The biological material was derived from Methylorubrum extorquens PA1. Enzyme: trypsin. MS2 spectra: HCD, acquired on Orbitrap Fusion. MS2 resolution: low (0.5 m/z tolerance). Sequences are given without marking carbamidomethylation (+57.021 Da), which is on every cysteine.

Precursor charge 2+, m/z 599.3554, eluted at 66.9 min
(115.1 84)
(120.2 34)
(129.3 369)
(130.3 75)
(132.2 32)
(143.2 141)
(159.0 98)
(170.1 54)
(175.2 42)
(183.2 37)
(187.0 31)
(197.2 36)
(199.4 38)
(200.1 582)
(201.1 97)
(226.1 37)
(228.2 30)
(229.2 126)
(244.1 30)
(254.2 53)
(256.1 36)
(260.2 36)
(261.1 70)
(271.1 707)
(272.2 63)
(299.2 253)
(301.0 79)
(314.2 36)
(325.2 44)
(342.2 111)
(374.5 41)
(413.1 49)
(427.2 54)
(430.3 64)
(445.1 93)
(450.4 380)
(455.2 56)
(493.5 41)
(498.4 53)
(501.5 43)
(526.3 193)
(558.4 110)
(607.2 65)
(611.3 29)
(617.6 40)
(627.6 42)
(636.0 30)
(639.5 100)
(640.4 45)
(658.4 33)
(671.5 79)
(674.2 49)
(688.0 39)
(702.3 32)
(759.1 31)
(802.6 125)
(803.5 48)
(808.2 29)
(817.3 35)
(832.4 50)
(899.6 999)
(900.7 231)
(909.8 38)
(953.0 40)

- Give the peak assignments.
  y2 +NK: 261.1
y4 +AI: 445.1
y5 +I: 558.4
y6 +I: 671.5
y7 +M: 802.6
y8 +P: 899.6
y8²⁺: 450.4
b2 +AA: 143.2
b3 +G: 200.1
b4 +V: 299.2
y1-H2O: 129.3
y2-NH3: 244.1
y4-H2O: 427.2
a2: 115.1
a4: 271.1
y7 M+1: 803.5
y8 M+1: 900.7

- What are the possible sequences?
  1. AAGVPMIIAINK | 99%